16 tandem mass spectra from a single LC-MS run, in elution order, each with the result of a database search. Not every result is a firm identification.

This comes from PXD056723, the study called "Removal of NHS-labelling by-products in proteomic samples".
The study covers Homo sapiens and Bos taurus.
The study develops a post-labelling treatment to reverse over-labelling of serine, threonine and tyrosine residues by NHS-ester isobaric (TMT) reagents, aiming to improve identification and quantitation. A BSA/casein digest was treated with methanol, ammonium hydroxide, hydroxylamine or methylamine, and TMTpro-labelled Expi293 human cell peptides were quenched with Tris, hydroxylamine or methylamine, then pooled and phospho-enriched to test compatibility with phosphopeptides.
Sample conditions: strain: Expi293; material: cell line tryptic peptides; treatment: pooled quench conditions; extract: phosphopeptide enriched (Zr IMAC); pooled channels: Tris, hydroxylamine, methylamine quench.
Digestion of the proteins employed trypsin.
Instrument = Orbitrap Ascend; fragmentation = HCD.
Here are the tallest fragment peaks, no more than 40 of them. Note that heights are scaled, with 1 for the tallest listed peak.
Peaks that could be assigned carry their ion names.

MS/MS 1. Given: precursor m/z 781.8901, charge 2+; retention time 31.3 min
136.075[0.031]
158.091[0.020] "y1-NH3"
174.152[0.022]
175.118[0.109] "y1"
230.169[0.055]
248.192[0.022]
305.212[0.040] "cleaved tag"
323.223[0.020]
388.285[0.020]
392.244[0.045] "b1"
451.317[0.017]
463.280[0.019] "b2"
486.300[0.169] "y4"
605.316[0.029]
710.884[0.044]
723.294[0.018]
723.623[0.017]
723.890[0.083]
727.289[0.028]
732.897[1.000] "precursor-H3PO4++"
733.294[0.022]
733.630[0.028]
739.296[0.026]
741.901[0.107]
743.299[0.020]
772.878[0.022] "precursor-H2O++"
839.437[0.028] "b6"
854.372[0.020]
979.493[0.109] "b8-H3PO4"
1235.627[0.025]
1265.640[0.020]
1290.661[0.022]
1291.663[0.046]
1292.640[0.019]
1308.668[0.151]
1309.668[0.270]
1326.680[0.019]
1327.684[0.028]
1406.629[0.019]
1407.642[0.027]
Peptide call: [TMTpro]-SATSTSAS[Phospho]PTLR (confidence 0.85); else something else (confidence 0.15)
Cleavages seen: 5 of 11 | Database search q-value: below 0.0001

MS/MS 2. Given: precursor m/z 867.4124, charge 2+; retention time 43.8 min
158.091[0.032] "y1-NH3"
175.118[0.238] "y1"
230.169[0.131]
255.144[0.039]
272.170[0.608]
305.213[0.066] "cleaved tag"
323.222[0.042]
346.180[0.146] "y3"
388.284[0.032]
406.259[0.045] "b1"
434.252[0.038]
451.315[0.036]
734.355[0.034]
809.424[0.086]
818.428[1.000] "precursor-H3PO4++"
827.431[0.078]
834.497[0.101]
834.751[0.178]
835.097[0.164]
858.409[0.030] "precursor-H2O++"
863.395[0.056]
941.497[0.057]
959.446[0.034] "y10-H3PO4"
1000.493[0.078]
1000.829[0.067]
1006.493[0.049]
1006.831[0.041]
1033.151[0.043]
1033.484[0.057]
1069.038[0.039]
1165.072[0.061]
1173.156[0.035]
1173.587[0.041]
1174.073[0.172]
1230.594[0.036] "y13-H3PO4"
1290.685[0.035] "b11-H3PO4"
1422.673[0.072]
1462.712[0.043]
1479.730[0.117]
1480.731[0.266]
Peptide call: [TMTpro]-TASLTS[Phospho]AASVDGNR (confidence 0.40); else [TMTpro]-TASLTSAAS[Phospho]VDGNR (confidence 0.35); else [TMTpro]-TASLT[Phospho]SAASVDGNR (confidence 0.10); else something else (confidence 0.15)
Species: Homo sapiens

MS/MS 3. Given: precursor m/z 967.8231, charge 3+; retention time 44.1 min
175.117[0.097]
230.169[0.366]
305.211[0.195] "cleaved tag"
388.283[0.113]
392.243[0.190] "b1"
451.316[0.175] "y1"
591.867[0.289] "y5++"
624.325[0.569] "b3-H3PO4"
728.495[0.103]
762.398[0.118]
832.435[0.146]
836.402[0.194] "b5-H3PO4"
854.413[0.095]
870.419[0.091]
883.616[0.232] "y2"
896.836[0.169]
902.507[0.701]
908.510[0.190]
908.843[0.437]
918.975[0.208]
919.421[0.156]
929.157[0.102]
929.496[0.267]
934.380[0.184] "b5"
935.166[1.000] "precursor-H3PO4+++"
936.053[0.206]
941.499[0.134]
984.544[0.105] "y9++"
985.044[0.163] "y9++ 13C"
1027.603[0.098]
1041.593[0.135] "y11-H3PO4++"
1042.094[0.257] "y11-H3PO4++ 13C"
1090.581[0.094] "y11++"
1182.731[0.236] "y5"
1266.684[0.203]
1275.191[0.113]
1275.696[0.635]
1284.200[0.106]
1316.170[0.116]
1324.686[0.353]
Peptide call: [TMTpro]-SYS[Phospho]PDGK[TMTpro]ES[Phospho]PSDK[TMTpro]K[TMTpro] (confidence 0.90)
Cleavages seen: 6 of 13 | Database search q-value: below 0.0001

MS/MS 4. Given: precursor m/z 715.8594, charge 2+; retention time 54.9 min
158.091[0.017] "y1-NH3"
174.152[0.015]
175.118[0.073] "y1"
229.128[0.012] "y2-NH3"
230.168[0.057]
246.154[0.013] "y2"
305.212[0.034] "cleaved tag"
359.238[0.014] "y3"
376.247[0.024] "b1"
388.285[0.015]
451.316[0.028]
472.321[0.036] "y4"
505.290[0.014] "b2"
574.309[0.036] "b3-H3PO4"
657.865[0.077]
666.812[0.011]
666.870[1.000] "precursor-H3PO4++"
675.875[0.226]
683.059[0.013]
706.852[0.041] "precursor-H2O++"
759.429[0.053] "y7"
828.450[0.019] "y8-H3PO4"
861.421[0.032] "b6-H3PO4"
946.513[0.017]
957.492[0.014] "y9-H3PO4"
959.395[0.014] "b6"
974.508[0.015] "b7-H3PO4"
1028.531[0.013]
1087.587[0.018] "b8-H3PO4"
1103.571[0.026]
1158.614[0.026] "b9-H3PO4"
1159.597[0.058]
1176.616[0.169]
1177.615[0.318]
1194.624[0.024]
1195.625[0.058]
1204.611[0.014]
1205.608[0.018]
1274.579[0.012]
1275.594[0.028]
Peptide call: [TMTpro]-AES[Phospho]GTELLAR (confidence 0.99)
Cleavages seen: 7 of 9 | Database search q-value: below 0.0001

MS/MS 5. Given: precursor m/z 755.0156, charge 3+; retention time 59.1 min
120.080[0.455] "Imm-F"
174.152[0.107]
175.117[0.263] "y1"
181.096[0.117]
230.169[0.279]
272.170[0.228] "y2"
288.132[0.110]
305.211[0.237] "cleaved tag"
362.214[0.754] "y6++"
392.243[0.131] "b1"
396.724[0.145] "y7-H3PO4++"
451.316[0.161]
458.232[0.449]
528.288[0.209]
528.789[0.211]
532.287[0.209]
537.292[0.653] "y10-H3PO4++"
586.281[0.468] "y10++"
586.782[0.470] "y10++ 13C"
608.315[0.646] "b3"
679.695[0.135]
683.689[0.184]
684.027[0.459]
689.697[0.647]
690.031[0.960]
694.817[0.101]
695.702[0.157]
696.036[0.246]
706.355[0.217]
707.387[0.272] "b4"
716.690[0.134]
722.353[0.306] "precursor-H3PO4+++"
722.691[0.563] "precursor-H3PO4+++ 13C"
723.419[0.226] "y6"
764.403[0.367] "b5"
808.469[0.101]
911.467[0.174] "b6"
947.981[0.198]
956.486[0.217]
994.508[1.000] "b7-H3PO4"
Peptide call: [TMTpro]-STDVGFT[Phospho]PPSS[Phospho]PPTRPR (confidence 0.95)
Cleavages seen: 9 of 16

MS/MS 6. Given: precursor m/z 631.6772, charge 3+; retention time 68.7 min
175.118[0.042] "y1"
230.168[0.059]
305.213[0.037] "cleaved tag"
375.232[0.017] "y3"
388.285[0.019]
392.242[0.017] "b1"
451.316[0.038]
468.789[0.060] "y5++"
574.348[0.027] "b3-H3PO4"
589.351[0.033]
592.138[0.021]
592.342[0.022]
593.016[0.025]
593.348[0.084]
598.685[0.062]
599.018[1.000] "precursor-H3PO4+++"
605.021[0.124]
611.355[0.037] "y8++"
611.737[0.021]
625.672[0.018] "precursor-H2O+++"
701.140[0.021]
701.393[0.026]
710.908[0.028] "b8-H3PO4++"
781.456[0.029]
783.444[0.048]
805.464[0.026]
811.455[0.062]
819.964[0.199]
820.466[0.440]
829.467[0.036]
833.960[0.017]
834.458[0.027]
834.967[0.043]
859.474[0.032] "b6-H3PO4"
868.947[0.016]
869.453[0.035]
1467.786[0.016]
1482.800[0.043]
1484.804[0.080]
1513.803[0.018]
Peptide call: [TMTpro]-SLS[Phospho]LGDK[TMTpro]EISR (confidence 0.95)
Cleavages seen: 5 of 10 | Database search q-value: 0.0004

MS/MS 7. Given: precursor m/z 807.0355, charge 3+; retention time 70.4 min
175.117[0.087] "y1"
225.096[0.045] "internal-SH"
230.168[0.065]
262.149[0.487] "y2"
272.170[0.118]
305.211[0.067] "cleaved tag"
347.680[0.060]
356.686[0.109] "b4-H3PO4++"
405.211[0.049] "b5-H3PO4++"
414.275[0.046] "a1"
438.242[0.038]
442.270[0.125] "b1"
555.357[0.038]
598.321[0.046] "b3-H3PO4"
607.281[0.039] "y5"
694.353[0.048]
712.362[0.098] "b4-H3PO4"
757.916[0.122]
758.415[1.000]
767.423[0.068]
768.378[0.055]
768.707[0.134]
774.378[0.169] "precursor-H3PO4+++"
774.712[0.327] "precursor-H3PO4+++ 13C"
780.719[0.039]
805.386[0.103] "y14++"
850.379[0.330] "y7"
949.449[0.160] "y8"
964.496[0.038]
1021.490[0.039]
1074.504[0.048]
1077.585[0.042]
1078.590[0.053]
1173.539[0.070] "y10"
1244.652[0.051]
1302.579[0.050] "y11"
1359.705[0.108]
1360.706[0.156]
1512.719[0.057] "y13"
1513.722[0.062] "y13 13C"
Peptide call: [TMTpro]-HSS[Phospho]NPPLESHVGWVMDSR (confidence 0.65); else [TMTpro]-HS[Phospho]SNPPLESHVGWVMDSR (confidence 0.35)

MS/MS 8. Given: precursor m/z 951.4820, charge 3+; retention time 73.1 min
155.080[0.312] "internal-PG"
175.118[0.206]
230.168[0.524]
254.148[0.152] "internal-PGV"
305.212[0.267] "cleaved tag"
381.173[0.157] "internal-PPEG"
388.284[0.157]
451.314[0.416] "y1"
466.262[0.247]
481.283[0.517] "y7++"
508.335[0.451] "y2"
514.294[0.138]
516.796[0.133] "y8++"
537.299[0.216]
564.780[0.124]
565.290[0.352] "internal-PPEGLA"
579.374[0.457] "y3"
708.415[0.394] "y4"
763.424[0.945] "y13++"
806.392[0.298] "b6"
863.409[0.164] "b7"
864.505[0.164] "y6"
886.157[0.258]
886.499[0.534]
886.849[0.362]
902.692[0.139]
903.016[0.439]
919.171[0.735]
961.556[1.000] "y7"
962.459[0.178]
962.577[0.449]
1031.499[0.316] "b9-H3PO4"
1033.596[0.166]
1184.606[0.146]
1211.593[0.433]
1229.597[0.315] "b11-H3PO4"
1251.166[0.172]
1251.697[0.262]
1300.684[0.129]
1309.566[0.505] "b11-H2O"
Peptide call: [TMTpro]-SQGGGDGVS[Phospho]PTPPEGLAPGVEAGK[TMTpro] (confidence 0.90)
Cleavages seen: 10 of 23 | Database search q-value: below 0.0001 | Species: Homo sapiens

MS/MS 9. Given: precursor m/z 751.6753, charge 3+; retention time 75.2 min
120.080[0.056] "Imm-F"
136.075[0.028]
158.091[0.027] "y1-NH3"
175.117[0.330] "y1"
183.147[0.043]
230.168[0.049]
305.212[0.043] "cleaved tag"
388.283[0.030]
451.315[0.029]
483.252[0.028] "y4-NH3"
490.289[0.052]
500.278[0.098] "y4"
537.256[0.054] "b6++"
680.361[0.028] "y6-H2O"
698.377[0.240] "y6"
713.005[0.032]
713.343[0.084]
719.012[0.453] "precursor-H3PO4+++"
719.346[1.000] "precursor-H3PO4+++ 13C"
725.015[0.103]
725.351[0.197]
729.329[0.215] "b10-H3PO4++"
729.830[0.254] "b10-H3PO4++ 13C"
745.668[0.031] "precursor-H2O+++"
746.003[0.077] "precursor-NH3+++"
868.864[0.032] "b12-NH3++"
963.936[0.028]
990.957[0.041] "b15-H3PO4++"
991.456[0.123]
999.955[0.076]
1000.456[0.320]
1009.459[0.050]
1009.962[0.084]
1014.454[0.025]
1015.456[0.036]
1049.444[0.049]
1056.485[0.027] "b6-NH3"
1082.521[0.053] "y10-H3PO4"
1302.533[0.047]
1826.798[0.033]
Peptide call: [TMTpro]-MSC[Carbamidomethyl]FSRPSMS[Phospho]PTPLDR (confidence 0.80); else [TMTpro]-MSC[Carbamidomethyl]FSRPS[Phospho]MSPTPLDR (confidence 0.05)
Species: Homo sapiens

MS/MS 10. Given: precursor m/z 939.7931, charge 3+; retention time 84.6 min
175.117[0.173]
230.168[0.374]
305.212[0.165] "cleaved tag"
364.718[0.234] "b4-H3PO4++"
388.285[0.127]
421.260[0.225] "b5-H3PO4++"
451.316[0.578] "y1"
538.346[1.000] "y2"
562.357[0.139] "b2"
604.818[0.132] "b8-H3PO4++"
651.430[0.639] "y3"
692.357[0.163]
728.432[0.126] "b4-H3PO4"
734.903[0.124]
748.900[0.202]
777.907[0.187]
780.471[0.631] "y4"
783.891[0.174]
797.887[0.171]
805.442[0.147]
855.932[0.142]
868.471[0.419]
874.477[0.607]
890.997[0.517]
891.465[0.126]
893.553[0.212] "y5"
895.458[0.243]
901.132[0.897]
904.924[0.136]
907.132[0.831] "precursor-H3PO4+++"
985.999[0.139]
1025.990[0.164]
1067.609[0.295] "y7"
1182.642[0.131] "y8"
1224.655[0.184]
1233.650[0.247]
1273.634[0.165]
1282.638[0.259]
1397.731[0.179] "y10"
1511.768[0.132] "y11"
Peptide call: [TMTpro]-RTPS[Phospho]LS[Phospho]SLNSQDSSIEISK[TMTpro] (confidence 0.50); else [TMTpro]-RTPS[Phospho]LSS[Phospho]LNSQDSSIEISK[TMTpro] (confidence 0.45)
Species: Homo sapiens

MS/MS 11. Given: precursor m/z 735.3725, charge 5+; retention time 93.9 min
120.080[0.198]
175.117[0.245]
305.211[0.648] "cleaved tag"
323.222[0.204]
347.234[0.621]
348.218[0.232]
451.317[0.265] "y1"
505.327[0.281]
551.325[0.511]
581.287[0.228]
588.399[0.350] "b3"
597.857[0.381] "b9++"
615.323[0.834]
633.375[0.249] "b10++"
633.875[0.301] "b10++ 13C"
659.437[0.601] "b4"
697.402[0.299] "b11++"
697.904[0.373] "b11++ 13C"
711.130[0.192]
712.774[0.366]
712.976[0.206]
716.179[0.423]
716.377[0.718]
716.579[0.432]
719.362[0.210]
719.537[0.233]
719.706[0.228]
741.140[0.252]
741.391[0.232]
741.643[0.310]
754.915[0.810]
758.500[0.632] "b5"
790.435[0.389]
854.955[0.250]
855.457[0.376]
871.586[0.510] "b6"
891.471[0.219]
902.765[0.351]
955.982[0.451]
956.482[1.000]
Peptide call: [TMTpro]-LGLAVIHGEAQC[Carbamidomethyl]AEMDMDDGRHSPPMVK[TMTpro] (confidence 0.90)
Cleavages seen: 8 of 27 | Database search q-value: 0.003 | Species: Bos taurus

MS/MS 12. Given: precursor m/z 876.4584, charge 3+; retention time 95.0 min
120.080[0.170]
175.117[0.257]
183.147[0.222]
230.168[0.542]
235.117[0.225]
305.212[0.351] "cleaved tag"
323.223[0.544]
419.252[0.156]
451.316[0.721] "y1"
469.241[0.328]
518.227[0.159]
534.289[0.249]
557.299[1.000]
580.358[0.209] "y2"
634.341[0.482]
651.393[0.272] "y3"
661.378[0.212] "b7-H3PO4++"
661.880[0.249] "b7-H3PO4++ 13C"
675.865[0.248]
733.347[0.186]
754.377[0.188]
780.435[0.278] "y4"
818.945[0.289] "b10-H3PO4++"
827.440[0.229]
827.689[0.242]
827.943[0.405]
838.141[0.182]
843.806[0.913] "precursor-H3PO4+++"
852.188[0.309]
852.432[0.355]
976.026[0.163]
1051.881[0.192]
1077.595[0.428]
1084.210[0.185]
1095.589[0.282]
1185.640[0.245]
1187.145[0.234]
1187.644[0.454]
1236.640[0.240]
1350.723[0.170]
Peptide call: [TMTpro]-EK[TMTpro]GS[Phospho]TLDLSDLEAEK[TMTpro] (confidence 0.70); else [TMTpro]-EK[TMTpro]GST[Phospho]LDLSDLEAEK[TMTpro] (confidence 0.30)
Species: Homo sapiens

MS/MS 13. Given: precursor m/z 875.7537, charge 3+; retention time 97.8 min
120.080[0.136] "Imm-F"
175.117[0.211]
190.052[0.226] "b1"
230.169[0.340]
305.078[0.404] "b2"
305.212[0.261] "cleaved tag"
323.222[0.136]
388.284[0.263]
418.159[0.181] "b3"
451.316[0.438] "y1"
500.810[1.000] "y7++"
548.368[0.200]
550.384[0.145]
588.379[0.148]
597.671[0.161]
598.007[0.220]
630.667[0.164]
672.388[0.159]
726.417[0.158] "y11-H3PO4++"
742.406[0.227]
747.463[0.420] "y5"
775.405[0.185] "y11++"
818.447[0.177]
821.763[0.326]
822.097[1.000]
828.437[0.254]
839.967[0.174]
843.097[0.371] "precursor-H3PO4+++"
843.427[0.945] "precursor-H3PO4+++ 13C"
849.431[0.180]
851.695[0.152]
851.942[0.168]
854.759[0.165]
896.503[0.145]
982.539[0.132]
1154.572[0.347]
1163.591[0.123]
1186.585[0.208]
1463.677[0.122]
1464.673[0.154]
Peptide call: [Acetyl]-M[Oxidation]DLFGDLPEPERS[Phospho]PRPAAGK[TMTpro] (confidence 0.90)
Cleavages seen: 7 of 19 | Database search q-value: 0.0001

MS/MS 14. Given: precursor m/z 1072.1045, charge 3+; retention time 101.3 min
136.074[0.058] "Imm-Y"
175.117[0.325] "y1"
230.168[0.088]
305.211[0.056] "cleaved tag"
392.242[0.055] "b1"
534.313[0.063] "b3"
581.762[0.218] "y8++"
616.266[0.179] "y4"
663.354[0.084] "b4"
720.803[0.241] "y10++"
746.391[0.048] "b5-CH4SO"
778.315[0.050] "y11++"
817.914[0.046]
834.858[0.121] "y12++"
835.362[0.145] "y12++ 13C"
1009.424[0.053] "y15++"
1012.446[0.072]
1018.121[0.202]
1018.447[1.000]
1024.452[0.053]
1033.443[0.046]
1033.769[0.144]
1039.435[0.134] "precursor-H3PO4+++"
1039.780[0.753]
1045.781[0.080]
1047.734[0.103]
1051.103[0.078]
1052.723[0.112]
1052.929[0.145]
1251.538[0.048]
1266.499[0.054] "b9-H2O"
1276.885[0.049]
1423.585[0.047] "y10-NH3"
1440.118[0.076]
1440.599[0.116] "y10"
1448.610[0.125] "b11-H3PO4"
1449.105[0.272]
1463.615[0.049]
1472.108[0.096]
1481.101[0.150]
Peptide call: [TMTpro]-SAAEM[Oxidation]YGS[Phospho]SFDLDYDFQRDYYDR (confidence 0.60); else [TMTpro]-SAAEM[Oxidation]Y[Phospho]GSSFDLDYDFQRDYYDR (confidence 0.25); else [TMTpro]-SAAEM[Oxidation]YGSS[Phospho]FDLDYDFQRDYYDR (confidence 0.05)

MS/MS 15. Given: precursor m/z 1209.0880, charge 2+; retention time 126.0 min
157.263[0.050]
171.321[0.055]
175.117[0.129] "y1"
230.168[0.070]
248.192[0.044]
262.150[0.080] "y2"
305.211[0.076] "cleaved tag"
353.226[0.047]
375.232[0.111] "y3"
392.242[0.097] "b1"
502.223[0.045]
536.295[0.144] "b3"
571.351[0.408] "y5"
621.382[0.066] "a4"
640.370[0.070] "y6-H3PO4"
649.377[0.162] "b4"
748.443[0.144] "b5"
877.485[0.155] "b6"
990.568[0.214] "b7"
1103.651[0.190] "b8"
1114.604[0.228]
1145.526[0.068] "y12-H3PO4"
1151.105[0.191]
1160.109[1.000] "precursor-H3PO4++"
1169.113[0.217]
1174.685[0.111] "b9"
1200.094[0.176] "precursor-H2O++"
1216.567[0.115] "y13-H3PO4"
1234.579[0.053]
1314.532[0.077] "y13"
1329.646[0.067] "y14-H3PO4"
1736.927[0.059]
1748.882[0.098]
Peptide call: [TMTpro]-SGSIVELIAGGGSSC[Carbamidomethyl]S[Phospho]PVLSR (confidence 0.98)
Cleavages seen: 12 of 20

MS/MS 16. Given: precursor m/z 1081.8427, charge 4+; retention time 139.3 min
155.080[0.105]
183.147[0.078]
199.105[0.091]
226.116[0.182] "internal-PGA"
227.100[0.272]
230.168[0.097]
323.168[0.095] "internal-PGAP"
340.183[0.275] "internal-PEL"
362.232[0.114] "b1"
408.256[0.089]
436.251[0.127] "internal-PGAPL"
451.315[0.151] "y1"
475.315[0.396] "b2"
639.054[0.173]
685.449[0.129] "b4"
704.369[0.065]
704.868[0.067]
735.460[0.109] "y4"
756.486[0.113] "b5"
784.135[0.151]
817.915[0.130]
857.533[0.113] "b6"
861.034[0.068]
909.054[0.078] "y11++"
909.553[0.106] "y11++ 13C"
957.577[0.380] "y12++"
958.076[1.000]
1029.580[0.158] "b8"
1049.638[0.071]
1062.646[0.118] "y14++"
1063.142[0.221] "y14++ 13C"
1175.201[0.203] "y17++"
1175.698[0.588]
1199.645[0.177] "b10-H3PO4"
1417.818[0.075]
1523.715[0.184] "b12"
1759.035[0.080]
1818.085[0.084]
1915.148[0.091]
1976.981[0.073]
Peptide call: [TMTpro]-GIPLATGDTS[Phospho]PEPELLPGAPLPPPK[TMTpro]EVINGNIK[TMTpro] (confidence 0.80); else [TMTpro]-GIPLATGDT[Phospho]SPEPELLPGAPLPPPK[TMTpro]EVINGNIK[TMTpro] (confidence 0.10)